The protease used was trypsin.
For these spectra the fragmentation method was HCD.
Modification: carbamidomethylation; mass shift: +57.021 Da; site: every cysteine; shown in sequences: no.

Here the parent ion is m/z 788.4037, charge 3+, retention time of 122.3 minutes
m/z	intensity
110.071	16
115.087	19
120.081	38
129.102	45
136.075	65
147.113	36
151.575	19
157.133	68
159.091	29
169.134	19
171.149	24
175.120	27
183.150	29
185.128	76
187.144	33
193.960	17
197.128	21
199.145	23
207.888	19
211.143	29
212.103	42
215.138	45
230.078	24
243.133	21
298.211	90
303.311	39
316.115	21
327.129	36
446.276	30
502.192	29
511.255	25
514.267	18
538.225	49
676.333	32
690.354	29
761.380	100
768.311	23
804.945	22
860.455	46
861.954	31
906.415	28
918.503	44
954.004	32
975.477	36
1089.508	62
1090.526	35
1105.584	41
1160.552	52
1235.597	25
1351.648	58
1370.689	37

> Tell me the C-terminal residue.
Lysine, K.

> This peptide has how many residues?
22 amino acid residues.

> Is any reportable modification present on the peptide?
No, none to report.

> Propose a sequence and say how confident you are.
ALLASPNPNDPLANDVAEDWIK
Chance of being right: 99%
Close rivals: nothing close

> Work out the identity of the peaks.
{"761.380": "y6", "298.211": "b3", "185.128": "b2", "157.133": "a2", "1089.508": "y9", "1160.552": "y10", "538.225": "PNPND internal", "860.455": "y7", "129.102": "y1-H2O", "1370.689": "y12", "147.113": "y1", "327.129": "PND internal", "975.477": "y8", "446.276": "y3", "690.354": "y5", "159.091": "imm(W)", "502.192": "AEDW internal", "511.255": "PLAND internal", "316.115": "AED internal"}

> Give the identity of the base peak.
The ion y6 gives the peak at m/z 761.380; it corresponds to the last 6 residues (AEDWIK), charge 1+.